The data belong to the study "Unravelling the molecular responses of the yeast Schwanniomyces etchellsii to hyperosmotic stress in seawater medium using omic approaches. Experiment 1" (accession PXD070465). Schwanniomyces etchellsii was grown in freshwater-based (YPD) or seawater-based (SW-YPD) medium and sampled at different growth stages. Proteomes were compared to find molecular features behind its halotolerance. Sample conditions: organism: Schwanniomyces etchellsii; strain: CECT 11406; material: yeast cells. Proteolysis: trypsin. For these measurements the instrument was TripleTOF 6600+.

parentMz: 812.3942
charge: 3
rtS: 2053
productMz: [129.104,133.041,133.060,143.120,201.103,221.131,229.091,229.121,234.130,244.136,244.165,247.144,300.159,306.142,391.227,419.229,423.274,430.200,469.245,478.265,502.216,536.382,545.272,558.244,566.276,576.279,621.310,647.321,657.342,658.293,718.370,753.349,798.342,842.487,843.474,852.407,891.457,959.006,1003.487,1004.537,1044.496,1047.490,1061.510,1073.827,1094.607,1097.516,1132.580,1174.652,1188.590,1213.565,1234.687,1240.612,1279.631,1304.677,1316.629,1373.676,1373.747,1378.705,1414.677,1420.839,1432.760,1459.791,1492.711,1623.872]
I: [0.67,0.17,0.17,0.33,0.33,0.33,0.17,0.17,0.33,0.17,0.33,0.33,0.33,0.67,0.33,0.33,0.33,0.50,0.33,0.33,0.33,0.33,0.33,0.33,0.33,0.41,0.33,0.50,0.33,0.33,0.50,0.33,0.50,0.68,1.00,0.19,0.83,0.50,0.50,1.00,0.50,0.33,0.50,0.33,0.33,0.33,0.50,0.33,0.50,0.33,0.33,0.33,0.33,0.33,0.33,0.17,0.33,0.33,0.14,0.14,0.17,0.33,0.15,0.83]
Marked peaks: 647.321 y5, 718.370 y6, 1188.590 y11, 247.144 b2, 1003.487 b9, 1414.677 y13-H2O
Sequences that fit:
  VFVLDEADNMLDGQGLAAQC[+57.0215]IR (prob. 0.60)
Measured neutral mass: 2434.161 Da